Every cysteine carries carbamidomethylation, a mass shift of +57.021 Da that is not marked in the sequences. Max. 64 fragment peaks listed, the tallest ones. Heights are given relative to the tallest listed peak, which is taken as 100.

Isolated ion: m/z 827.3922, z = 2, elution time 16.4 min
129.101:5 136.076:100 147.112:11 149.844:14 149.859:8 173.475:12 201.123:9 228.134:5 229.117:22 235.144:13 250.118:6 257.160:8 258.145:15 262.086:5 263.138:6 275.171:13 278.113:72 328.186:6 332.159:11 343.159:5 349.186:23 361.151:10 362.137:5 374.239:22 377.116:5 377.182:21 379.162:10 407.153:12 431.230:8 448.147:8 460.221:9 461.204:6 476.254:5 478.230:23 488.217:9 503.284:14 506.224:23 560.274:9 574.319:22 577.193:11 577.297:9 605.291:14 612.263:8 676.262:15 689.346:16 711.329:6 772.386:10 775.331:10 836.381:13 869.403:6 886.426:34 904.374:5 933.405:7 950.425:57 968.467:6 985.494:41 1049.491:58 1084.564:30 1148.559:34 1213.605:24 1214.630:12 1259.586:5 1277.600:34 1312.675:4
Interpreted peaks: 147.112 = y1, 275.171 = y2, 374.239 = y3, 503.284 = y4, 574.319 = y5, 689.346 = y6, 836.381 = y7, 950.425 = y8, 1049.491 = y9, 1148.559 = y10, 1277.600 = y11, 278.113 = b3, 377.182 = b4, 506.224 = b5, 605.291 = b6, 129.101 = y1-H2O, 257.160 = y2-H2O, 258.145 = y2-NH3, 772.386 = y7-CH4SO, 886.426 = y8-CH4SO, 933.405 = y8-NH3, 985.494 = y9-CH4SO, 1084.564 = y10-CH4SO, 1213.605 = y11-CH4SO, 1259.586 = y11-H2O, 1312.675 = y12-CH4SO, 488.217 = b5-H2O, 250.118 = a3, 349.186 = a4, 478.230 = a5, 577.297 = a6, 201.123 = int. VE-CO, 228.134 = int. VQ, 229.117 = int. VE, 235.144 = int. YV-CO, 262.086 = int. NM(+15.99), 263.138 = int. YV, 328.186 = int. VEV, 361.151 = int. VNM(+15.99), 448.147 = int. NM(+15.99)DA, 460.221 = int. VVNM(+15.99), 136.076 = imm. Y
Leading candidate: GGYVEVVNM(+15.99)DAEVQK [99%]
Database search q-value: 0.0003; From protein: Alanine aminotransferase 1 (Gpt, Q8QZR5)

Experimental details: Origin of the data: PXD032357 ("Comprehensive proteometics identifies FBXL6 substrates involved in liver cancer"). The origin of the sample is Mus musculus. Sample conditions: material: liver tissue; health: normal tissue. Proteolysis: trypsin. Instrument: Orbitrap Fusion, HCD.